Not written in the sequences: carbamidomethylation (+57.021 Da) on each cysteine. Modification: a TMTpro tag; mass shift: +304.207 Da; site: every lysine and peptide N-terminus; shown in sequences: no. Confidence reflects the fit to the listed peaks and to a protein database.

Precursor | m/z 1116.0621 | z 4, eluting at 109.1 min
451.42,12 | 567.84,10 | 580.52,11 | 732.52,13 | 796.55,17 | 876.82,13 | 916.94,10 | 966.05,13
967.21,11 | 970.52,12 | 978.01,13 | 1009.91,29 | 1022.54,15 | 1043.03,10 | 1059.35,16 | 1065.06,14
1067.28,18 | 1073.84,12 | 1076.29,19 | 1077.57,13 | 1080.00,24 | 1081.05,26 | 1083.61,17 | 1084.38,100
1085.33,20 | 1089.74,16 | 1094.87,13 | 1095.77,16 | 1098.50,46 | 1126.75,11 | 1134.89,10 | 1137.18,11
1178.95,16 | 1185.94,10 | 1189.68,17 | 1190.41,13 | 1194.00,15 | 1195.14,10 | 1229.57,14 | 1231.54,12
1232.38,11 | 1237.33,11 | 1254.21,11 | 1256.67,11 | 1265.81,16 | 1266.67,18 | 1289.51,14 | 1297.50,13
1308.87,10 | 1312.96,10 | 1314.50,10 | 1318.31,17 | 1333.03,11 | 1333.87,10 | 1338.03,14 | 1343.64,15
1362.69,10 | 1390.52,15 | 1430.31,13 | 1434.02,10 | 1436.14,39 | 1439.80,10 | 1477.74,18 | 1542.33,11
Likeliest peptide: AQSALTEEMLESSDASQ[Deamidated]SSSVSVEHSYALLLTEHSK
P(correct): 55%
Could also be: AQSALTEEMLESSDASQSSSVSVEHSYALLLTEHSK selected as M+1 [15%]
The 1 Da shift has two readings: isotope or deamidation.
Observed mass: 4460.219 Da
Ions assigned for the first candidate: y1 = 451.42 | y14++ = 966.05 | y16++ = 1059.35 | y19++ = 1189.68 | y20++ = 1254.21 | b34+++ = 1308.87 | b25-H2O++ = 1439.80 | y25++ = 1477.74 | y26++ = 1542.33

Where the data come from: The sample material stems from Homo sapiens. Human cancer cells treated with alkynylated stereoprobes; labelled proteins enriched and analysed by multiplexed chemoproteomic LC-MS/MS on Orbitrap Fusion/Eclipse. Proteolytic enzyme: trypsin. Ions fragmented via CID. MS2 resolution: low (0.5 m/z tolerance).